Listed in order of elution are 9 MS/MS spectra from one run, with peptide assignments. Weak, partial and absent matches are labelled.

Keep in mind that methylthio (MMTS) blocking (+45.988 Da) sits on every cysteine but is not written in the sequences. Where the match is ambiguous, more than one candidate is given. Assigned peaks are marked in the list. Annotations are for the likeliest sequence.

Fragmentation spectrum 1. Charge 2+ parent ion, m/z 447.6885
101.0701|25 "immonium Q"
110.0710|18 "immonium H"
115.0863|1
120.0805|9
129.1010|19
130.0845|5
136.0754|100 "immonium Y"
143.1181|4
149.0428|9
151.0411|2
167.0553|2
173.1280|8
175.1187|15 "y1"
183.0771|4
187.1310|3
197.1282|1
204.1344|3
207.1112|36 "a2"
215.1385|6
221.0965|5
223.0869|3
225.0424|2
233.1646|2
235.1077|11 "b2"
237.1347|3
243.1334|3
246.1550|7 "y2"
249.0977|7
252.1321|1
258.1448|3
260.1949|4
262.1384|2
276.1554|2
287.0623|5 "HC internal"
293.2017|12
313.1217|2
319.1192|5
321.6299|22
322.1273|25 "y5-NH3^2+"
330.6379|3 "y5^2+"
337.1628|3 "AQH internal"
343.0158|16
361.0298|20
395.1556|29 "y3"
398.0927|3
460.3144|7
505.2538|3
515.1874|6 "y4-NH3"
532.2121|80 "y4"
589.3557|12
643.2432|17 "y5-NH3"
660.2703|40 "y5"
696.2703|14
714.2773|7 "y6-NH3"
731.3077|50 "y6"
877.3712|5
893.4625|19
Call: YAQHCAR (high)
Modifications: only the fixed ones
Calculated mass: 893.3636 Da
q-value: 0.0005
Cleavage: one end was not made by the enzyme

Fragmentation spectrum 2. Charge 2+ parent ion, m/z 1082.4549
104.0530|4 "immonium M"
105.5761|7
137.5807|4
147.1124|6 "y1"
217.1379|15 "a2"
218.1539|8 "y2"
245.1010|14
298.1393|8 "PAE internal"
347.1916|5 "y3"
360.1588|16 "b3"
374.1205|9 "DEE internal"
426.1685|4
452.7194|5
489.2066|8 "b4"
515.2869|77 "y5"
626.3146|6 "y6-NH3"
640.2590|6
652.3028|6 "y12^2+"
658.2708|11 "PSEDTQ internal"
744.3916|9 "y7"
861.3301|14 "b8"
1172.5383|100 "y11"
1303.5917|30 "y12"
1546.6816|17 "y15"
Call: MLDEEGGEMPSEDTQPAEAK (high)
Modifications: none
Calculated mass: 2162.8984 Da
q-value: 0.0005
Cleavage: one end was not made by the enzyme

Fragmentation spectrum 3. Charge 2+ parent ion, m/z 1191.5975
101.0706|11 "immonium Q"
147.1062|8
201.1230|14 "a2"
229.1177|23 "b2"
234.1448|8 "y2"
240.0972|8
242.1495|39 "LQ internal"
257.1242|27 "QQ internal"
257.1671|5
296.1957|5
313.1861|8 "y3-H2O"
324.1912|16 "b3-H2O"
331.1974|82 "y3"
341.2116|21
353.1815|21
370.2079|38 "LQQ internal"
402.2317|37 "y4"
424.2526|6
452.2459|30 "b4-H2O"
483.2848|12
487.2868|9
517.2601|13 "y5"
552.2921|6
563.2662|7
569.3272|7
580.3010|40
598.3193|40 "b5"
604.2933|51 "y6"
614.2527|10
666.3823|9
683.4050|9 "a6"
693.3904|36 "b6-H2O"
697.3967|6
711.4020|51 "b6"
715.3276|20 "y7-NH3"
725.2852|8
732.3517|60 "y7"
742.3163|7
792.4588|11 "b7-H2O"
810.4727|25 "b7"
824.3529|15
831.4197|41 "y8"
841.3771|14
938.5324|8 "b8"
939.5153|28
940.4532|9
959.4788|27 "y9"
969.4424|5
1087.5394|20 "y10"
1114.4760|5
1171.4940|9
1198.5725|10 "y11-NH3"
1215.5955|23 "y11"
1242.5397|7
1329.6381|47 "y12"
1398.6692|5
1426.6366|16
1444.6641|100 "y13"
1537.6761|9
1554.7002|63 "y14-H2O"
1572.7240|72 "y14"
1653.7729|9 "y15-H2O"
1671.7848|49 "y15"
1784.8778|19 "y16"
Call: EVLQQLVQN[Deamidated]NQQQVQSDAPSK (fairly high)
Modifications: deamidation on N9
Calculated mass: 2381.1823 Da
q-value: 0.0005

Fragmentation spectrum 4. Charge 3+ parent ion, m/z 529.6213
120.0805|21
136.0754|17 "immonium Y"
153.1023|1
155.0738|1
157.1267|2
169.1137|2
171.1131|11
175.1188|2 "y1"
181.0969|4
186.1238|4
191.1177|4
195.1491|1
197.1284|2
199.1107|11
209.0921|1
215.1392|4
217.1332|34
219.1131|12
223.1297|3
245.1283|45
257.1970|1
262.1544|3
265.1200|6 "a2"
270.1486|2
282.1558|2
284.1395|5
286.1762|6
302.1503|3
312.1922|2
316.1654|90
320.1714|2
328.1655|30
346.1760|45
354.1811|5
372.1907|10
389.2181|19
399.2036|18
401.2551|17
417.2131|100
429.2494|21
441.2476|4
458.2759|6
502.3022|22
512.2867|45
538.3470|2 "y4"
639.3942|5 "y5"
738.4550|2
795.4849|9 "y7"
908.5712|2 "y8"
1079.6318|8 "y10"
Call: YENVGNLGVTHLLR with an M+2 precursor (fairly high)
Modifications: none
Calculated mass: 1583.8420 Da
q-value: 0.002

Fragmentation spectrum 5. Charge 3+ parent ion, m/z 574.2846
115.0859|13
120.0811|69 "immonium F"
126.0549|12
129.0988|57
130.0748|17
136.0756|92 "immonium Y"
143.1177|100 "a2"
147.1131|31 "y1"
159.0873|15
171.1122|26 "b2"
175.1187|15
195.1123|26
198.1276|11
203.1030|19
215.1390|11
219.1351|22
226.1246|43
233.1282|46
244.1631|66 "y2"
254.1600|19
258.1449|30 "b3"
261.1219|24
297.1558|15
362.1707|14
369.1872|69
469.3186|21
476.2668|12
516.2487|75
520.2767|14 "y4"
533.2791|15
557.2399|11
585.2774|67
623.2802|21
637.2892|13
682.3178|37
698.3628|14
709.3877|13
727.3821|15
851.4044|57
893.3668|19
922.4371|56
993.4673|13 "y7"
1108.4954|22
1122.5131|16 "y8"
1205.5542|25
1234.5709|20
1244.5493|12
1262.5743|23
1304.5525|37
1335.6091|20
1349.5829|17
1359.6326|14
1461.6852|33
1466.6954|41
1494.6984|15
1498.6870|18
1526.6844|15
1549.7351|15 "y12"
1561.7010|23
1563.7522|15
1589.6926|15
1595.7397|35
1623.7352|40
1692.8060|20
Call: GISPDKEYFYFEPK with an M+1 precursor (medium)

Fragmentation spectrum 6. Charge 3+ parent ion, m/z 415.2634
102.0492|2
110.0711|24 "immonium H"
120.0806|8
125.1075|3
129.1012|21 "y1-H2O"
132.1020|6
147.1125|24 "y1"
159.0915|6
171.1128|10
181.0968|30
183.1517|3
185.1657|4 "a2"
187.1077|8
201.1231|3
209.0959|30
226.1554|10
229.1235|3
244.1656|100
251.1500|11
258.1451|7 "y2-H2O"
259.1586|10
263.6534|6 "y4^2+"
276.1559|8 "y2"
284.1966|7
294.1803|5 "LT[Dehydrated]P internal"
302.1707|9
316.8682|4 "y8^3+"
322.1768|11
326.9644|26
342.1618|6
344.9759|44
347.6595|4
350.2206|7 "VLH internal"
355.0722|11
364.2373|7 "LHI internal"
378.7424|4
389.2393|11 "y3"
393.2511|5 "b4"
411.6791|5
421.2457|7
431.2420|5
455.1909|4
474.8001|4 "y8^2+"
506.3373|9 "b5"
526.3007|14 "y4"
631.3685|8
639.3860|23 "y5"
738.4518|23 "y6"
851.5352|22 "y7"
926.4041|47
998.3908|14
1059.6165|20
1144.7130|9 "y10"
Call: VLT[Dehydrated]PLVLHIEK (fairly high)
Modifications: dehydration on T3
Calculated mass: 1242.7700 Da
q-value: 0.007

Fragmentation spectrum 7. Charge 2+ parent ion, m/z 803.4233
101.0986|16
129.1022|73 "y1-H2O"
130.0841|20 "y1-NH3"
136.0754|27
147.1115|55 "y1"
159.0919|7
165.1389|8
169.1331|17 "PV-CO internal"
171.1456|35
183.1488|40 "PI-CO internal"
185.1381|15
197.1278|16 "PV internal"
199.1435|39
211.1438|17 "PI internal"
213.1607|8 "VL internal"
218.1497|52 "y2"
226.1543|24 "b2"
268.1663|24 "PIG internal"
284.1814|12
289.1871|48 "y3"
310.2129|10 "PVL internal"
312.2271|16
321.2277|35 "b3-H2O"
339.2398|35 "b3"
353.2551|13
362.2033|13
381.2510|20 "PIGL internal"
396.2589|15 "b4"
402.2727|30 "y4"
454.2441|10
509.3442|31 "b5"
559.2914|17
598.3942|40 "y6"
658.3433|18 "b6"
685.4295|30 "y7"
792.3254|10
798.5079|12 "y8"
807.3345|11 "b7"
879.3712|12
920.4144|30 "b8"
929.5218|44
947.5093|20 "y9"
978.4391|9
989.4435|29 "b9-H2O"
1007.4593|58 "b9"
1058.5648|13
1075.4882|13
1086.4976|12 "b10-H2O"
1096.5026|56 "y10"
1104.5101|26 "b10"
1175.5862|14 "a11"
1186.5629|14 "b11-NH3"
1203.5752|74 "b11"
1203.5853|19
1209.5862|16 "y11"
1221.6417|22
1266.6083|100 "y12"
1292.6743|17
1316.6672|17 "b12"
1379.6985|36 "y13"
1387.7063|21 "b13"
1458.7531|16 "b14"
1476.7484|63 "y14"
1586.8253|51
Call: KPIGLCCISPVLAAK with an M+1 precursor (high)
Modifications: only the fixed ones
Calculated mass: 1603.8322 Da
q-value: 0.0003

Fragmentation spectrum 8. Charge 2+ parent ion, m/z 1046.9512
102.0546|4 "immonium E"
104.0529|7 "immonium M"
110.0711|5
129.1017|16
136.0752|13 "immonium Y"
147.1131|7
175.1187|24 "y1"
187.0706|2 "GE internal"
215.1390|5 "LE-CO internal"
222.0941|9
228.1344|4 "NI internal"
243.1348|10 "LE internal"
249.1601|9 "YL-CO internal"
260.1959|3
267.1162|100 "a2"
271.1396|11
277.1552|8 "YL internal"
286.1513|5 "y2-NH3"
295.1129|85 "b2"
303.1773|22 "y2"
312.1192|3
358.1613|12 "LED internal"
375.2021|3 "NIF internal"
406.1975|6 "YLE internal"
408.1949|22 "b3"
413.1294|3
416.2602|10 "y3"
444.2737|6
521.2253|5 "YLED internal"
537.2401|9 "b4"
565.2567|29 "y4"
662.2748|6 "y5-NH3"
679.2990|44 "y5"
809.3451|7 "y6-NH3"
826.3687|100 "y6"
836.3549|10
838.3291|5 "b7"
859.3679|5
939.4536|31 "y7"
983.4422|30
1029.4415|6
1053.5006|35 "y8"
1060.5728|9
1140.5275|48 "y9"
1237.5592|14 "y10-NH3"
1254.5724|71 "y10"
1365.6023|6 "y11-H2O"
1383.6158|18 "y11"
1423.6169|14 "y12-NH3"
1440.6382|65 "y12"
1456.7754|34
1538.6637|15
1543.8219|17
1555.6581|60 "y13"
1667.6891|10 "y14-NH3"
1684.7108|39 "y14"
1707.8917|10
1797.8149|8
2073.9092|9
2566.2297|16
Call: MYLEDGENSNIFNCIQR with an M+1 precursor (high)
Modifications: only the fixed ones
Calculated mass: 2090.8860 Da
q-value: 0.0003

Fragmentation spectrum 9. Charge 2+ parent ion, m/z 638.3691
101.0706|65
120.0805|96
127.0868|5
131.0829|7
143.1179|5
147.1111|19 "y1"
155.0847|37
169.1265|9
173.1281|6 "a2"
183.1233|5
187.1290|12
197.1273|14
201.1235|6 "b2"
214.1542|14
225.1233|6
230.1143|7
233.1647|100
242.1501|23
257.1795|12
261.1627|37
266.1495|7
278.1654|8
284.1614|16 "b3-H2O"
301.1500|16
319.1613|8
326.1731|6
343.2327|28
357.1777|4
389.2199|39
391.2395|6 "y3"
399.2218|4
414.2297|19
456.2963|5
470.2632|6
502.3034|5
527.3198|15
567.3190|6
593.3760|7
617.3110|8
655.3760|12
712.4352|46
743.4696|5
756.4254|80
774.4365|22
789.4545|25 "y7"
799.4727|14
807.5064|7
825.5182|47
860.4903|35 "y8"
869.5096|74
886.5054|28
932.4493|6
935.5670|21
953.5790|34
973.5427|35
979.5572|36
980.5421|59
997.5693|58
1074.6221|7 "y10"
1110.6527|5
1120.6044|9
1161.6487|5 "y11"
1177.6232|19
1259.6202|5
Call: LSTLAGLDILMK with an M+1 precursor (medium)

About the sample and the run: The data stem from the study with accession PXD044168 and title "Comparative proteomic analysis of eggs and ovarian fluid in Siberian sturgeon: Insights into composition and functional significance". The specimen is from Acipenser baerii. Peptides were produced with trypsin as the protease. Run on Orbitrap Exploris 480.